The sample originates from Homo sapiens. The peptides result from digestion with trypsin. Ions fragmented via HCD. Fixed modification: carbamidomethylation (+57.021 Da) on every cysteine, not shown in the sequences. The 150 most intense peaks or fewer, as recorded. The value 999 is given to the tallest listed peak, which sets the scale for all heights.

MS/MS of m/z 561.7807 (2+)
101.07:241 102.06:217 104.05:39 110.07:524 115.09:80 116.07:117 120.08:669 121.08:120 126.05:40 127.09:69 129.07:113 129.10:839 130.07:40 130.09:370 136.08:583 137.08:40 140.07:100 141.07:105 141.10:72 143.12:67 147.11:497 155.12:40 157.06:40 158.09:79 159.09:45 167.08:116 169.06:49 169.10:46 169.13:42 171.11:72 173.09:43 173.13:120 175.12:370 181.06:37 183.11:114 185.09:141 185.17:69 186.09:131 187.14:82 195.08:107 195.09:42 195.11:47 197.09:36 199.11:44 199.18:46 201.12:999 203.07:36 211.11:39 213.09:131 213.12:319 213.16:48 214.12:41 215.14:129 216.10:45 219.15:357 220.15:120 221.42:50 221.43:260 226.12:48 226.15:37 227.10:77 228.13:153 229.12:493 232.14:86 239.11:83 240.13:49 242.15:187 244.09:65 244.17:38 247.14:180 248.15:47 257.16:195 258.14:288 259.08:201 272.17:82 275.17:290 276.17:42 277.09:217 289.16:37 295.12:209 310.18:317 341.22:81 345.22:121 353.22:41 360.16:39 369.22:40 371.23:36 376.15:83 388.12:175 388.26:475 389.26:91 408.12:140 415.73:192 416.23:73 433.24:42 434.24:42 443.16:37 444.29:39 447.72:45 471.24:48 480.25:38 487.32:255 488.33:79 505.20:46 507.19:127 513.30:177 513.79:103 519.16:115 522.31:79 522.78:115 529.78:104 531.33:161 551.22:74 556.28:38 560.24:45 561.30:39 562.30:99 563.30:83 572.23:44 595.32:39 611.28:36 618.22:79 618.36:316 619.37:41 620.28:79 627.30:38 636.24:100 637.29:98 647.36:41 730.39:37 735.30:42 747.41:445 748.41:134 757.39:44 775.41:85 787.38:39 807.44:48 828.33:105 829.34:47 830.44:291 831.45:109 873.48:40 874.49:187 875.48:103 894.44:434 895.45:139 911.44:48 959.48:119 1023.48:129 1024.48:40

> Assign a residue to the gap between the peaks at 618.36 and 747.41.
Spacing 129.05 -> glutamate (E), residue mass 129.04.

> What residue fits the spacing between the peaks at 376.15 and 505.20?
The match is glutamate (E): gap 129.05, residue mass 129.04.

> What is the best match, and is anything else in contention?
* VEM(ox)EMVLQK (confidence 99%)

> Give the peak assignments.
101.07 is immonium Q | 102.06 is immonium E | 104.05 is immonium M | 129.10 is y1-H2O+ | 130.09 is y1-NH3+ | 147.11 is y1+ | 201.12 is a2+ | 211.11 is b2-H2O+ | 229.12 is b2+ | 244.17 is y4++ | 257.16 is y2-H2O+ | 258.14 is y2-NH3+ | 275.17 is y2+ | 276.17 is y2+ isotope | 341.22 is int VLQ | 360.16 is int EMV | 371.23 is y3-NH3+ | 376.15 is b3+ | 388.26 is y3+ | 389.26 is y3+ isotope | 408.12 is int M(ox)EM | 415.73 is y7-CH4SO++ | 416.23 is y7-CH4SO++ isotope | 447.72 is y7++ | 487.32 is y4+ | 488.33 is y4+ isotope | 505.20 is b4+ | 507.19 is int M(ox)EMV | 529.78 is parent-CH4SO++ | 618.22 is b5-H2O+ | 618.36 is y5+ | 619.37 is y5+ isotope | 636.24 is b5+ | 747.41 is y6+ | 748.41 is y6+ isotope | 830.44 is y7-CH4SO+ | 831.45 is y7-CH4SO+ isotope | 894.44 is y7+ | 895.45 is y7+ isotope | 959.48 is y8-CH4SO+ | 1023.48 is y8+ | 1024.48 is y8+ isotope